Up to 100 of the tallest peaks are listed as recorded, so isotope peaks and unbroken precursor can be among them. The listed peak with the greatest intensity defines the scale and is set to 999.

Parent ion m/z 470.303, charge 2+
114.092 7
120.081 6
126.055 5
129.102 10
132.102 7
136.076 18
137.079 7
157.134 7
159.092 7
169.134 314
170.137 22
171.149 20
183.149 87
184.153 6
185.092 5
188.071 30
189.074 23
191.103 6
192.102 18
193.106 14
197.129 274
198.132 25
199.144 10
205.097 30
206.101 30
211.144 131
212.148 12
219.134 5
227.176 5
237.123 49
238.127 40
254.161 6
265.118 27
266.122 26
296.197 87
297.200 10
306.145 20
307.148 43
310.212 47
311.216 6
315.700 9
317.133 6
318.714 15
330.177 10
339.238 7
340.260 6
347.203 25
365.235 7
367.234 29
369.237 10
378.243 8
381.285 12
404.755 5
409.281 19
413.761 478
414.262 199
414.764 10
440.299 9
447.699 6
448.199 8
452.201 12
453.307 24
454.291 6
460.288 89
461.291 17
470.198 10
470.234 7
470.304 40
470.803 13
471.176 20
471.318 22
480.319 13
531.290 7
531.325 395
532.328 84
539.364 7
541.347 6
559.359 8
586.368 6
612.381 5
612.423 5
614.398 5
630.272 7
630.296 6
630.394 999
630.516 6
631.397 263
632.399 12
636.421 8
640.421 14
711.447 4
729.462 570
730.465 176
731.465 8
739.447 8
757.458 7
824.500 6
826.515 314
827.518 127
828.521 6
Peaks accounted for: 191.103 (y(2) +TA), 347.203 (y(3) +R), 460.288 (y(4) +I), 531.325 (y(5) +A), 630.394 (y(6) +V), 315.700 (y(6)²⁺), 729.462 (y(7) +V), 365.235 (y(7)²⁺), 826.515 (y(8) +P), 413.761 (y(8)²⁺), 211.144 (b(2) +IP), 310.212 (b(3) +V), 409.281 (b(4) +V), 480.319 (b(5) +A), 330.177 (y(3)-NH3), 612.381 (y(6)-H2O), 711.447 (y(7)-H2O), 404.755 (y(8)-H2O²⁺), 183.149 (a(2)), 381.285 (a(4)), 470.304 (parent²⁺), 169.134 (internal PV-CO), 171.149 (internal VV-CO), 197.129 (internal PV), 199.144 (internal VV), 296.197 (internal PVV), 367.234 (internal PVVA), 440.299 (internal VAIR), 636.421 (internal PVVAIR), 170.137 (internal PV-CO iso1), 184.153 (a(2) iso1), 198.132 (internal PV iso1), 212.148 (b(2) iso1), 297.200 (internal PVV iso1), 311.216 (b(3) iso1), 414.262 (y(8)²⁺ iso1), 414.764 (y(8)²⁺ iso2), 461.291 (y(4) iso1), 470.803 (parent²⁺ iso1), 532.328 (y(5) iso1), 631.397 (y(6) iso1), 632.399 (y(6) iso2), 730.465 (y(7) iso1), 731.465 (y(7) iso2), 827.518 (y(8) iso1), 828.521 (y(8) iso2)
Candidate: IPVVAIRTA
Est. probability: 0.99
Modifications: none
Elemental formula: C43H78N12O11
Calculated mass: 938.5913 Da
Bonds covered: 7 of 8
Protein: Protein disulfide-isomerase A3 (PDIA3, P30101)
Residues: 323-331
Neutral mass: 938.591 Da
Order taken from the database: T8-A9

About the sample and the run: Sampled organism(s): Homo sapiens. Experimental condition: extract: HLA-I bound peptides (immunoprecipitation). No protease digestion was performed before the peptides were measured. For these measurements the instrument was Orbitrap Fusion Lumos and fragmentation was done by HCD.